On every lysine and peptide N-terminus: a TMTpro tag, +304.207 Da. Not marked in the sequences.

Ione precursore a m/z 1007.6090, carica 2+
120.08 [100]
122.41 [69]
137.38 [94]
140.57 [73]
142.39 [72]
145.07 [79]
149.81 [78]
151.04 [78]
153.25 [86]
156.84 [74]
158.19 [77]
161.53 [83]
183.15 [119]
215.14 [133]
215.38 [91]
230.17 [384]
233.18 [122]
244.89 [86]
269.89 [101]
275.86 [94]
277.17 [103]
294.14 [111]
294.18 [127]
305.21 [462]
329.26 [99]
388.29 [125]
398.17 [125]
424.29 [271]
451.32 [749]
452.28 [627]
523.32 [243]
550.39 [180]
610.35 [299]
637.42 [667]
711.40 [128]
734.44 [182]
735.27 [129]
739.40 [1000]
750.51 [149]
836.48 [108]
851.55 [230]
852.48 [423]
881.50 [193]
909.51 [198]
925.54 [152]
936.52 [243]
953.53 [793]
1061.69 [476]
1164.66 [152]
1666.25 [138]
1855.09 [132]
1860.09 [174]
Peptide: FASEITPITISVK, 99%
Molecular formula: C81[13C]14H158N16[15N]4O26 | Precursor mass error: +1.4 ppm | Matched intensity: 61% | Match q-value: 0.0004 | Organism: Mus musculus | Neutral mass: 2013.203 Da
Peak identities:
| m/z | ion |
|---|---|
| 120.08 | immonium F |
| 215.14 | internal-IT |
| 305.21 | cleaved tag |
| 424.29 | a1 |
| 451.32 | y1 |
| 452.28 | b1 |
| 523.32 | b2 |
| 550.39 | y2 |
| 610.35 | b3 |
| 637.42 | y3 |
| 711.40 | a4 |
| 739.40 | b4 |
| 750.51 | y4 |
| 851.55 | y5 |
| 852.48 | b5 |
| 953.53 | b6 |
| 1061.69 | y7 |

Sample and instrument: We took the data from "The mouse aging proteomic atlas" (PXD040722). The analysed material came from Mus musculus. The sample: strain: C57BL/6J; genotype: wild type; mixed in run: ages 6, 15, 24 and 30 months. The digest was prepared with trypsin. Instrument of acquisition: Orbitrap Fusion Lumos.